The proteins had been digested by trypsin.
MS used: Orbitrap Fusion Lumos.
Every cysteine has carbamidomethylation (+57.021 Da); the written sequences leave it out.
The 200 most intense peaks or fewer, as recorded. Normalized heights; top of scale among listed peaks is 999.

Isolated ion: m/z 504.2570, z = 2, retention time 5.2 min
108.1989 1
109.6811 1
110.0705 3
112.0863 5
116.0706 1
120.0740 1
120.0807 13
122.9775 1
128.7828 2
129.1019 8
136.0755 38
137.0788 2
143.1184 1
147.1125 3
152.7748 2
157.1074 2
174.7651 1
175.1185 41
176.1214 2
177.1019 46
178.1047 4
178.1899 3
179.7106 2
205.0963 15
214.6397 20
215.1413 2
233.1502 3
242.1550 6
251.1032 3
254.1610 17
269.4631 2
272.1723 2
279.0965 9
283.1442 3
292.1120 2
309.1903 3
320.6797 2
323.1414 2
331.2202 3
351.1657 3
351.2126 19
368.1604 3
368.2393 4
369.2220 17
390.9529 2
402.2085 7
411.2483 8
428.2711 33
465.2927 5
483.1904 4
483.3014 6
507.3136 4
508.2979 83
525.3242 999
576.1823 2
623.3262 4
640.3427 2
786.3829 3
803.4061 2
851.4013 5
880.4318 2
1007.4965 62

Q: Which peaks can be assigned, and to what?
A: 175.1185 y(1) +R, 331.2202 y(2) +R, 428.2711 y(3) +P, 525.3242 y(4) +P, 640.3427 y(5) +D, 320.6797 y(5)^2, 803.4061 y(6) +Y, 402.2085 y(6)^2, 205.0963 b(2) +GF, 368.1604 b(3) +Y, 483.1904 b(4) +D, 157.1074 y(1)-18, 411.2483 y(3)-17, 507.3136 y(4)-18, 508.2979 y(4)-17, 623.3262 y(5)-17, 786.3829 y(6)-17, 177.1019 a(2), 251.1032 int(YD-28), 254.1610 int(PR), 279.0965 int(YD), 351.2126 int(PPR), 112.0863 R-17 immonium, 120.0807 F immonium, 136.0755 Y immonium, 137.0788 Y immonium M+1, 176.1214 y(1) M+1, 178.1047 a(2) M+1

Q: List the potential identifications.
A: GFYDPPRR (99%)

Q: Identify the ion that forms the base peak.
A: m/z 525.3242 is due to y(4), that is, the last 4 residues (PPRR), charge 1+.

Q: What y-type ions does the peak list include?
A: y1, y2, y3, y4, y5 and y6.

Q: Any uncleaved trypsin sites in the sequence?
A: 1, namely after R7.

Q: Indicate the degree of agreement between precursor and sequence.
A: Calculation gives m/z 504.2565, hence an error of +1.0 ppm.